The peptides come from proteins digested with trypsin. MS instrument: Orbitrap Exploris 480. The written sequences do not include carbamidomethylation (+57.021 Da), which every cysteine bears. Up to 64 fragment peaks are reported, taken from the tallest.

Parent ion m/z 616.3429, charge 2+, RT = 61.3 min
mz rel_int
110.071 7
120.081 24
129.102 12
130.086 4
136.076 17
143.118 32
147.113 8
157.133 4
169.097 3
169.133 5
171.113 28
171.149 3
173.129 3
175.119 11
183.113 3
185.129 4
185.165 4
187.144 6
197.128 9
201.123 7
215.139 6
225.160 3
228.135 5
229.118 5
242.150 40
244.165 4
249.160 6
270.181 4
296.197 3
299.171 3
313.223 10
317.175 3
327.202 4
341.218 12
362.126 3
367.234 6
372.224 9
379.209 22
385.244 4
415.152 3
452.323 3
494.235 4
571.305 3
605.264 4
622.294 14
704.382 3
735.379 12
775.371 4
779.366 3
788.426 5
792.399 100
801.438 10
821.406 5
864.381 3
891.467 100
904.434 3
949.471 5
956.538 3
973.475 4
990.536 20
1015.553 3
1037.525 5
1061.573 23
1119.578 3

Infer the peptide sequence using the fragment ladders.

The precursor at m/z 616.3429 with charge 2+ has a neutral mass of 1230.671 Da.

Beginning at water plus a proton (19.018), read the y ions from the C-terminus:
y1 175.119: +156.101 = R
y3 379.209: +204.090 = tentatively F + G, order unknown
y4 494.235: +115.026 = D
y5 622.294: +128.059 = Q
y6 735.379: +113.085 = L/I
y7 792.399: +57.020 = G
y8 891.467: +99.068 = V
y9 990.536: +99.069 = V
y10 1061.573: +71.037 = A
From the last y ion to the whole peptide (MH+): 170.11 = tentatively A + V, or G + L/I, order unknown

b ions read from the N-terminal end; the starting point is a proton (1.007):
b2 171.113: +170.106 = tentatively A + V, or G + L/I, order unknown
b3 242.150: +71.037 = A
b4 341.218: +99.068 = V

Reading, N- to C-terminus: [170.106]AVVGLQD[204.090]R (unresolved stretches are given as masses). Read L as L or I.

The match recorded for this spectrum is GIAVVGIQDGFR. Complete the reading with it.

Gap 170.106 -> GI (170.106)
Gap 204.090 -> GF (204.090)
Whole peptide: calculated 1230.672 Da, measured 1230.671.

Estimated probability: 0.99
Peak identities: 120.081 imm. F; 143.118 a2; 157.133 internal IA-CO; 171.113 b2; 175.119 y1; 185.129 internal IA; 242.150 b3; 270.181 internal AVV; 299.171 internal GIQ; 313.223 a4; 327.202 internal AVVG; 341.218 b4; 379.209 y3; 494.235 y4; 605.264 y5-NH3; 622.294 y5; 735.379 y6; 775.371 y7-NH3; 792.399 y7; 891.467 y8; 990.536 y9; 1061.573 y10